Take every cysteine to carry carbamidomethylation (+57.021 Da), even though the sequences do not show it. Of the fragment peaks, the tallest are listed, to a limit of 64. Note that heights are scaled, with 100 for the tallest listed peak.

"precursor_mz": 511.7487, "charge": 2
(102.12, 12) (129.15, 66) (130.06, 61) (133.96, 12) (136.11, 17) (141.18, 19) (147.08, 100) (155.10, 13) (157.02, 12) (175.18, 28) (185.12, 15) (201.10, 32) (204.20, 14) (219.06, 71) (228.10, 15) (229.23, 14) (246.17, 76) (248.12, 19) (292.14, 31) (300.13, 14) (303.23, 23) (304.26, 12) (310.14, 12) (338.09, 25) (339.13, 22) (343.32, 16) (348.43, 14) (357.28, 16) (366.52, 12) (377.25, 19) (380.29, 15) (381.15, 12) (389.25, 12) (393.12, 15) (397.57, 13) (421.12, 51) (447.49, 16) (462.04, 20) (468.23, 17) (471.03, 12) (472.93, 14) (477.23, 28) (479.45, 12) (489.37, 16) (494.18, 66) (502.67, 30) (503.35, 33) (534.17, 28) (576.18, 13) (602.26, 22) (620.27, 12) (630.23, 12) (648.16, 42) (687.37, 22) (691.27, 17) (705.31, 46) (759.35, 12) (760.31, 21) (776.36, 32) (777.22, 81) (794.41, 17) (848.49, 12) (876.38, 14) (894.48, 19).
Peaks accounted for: 147.08: y1 | 246.17: y2 | 489.37: y4 | 602.26: y5 | 155.10: b2 | 292.14: b3 | 421.12: b4 | 534.17: b5 | 648.16: b6 | 777.22: b7 | 876.38: b8 | 129.15: y1-H2O | 228.10: y2-H2O | 630.23: b6-H2O | 759.35: b7-H2O | 393.12: a4 | 620.27: a6 | 502.67: prec-H2O++
Match: GD[-18.0106]HELNEVK (possible); alternatively GDHE[-18.0106]LNEVK (unlikely)

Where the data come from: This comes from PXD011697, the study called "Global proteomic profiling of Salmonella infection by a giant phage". The sample was prepared from Salmonella phage SPN3US. Sample conditions: material: cells; medium: M9CA medium with glucose. Cleaved with trypsin. These spectra were measured on Orbitrap Fusion Lumos. Fragment m/z values are accurate only to about 0.5.